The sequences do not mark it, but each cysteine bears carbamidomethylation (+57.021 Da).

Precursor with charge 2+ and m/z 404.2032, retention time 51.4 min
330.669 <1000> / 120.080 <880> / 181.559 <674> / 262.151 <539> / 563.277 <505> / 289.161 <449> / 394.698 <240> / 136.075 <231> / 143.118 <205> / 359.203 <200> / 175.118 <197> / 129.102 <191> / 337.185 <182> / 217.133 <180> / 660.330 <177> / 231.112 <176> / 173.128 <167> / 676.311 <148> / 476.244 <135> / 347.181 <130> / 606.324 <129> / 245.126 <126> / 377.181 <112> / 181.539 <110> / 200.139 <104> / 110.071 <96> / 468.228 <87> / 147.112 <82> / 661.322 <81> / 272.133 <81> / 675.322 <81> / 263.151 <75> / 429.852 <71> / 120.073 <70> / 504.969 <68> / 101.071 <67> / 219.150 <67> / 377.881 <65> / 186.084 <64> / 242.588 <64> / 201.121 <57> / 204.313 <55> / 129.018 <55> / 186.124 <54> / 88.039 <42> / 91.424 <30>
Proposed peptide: FPSVDSR (secure, 99%)
Modifications: none
Monoisotopic mass: 806.3923 Da
Share of listed intensity explained: 45%
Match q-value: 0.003
Taxon: Mus musculus
Observed mass: 806.392 Da
Termini: one end was not made by the enzyme
Peaks accounted for:
mz,ion
88.039,imm. D
120.080,imm. F
175.118,y(1)
217.133,a(2)
245.126,b(2)
262.151,y(2)
330.669,y(6)(2+)
377.181,y(3)
476.244,y(4)
563.277,y(5)
660.330,y(6)

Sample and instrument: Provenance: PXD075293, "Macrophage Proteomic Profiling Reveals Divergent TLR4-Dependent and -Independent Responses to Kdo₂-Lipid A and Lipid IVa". The sample originates from Mus musculus. Recorded for this sample: strain: immortalized bone-marrow-derived macrophages (iBMDM); material: cells; genotype: AOAH knockout; treatment: Pam3CSK4 priming then transfected Kdo2-lipid A (double stimulation); time: 6 h priming then 24 h transfection. The peptides come from proteins digested with trypsin. The spectra come from LTQ Orbitrap Elite, and fragmentation was by HCD.